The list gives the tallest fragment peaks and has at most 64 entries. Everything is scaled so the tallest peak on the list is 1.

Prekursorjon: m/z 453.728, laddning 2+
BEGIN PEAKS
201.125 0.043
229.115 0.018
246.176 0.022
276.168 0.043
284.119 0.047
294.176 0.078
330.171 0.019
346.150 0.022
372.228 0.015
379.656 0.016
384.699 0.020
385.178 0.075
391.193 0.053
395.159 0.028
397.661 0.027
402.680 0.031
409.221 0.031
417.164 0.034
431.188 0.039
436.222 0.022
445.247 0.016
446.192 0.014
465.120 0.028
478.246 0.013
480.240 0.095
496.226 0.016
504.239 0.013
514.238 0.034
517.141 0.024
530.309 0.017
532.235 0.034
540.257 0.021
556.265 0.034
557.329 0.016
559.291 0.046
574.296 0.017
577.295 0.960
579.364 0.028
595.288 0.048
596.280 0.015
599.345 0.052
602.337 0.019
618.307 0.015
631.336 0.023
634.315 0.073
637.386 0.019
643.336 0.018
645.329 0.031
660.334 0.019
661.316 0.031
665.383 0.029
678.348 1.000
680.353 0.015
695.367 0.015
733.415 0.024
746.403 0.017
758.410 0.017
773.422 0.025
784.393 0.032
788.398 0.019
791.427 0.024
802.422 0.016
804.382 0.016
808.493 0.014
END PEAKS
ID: DITPADFK
Chance of being right: 0.98
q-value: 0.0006; Neutral mass: 905.441 Da
Ions assigned: a2 at 201.13, b2 at 229.12, y2-H2O at 276.17, y2 at 294.18, b3 at 330.17, y3-H2O at 391.19, internal PADF at 431.19, y4 at 480.24, y5-H2O at 559.29, y5 at 577.30, y6-H2O at 660.33, y6-NH3 at 661.32, y6 at 678.35, y7-H2O at 773.42, y7 at 791.43

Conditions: Species: Sus scrofa domesticus. The sample: material: wound fluid from dressing; time: 24 hours post infection (day 1); extract: endogenous peptides (30 kDa filtrate). Digestion was done with trypsin. Acquisition instrument: timsTOF HT.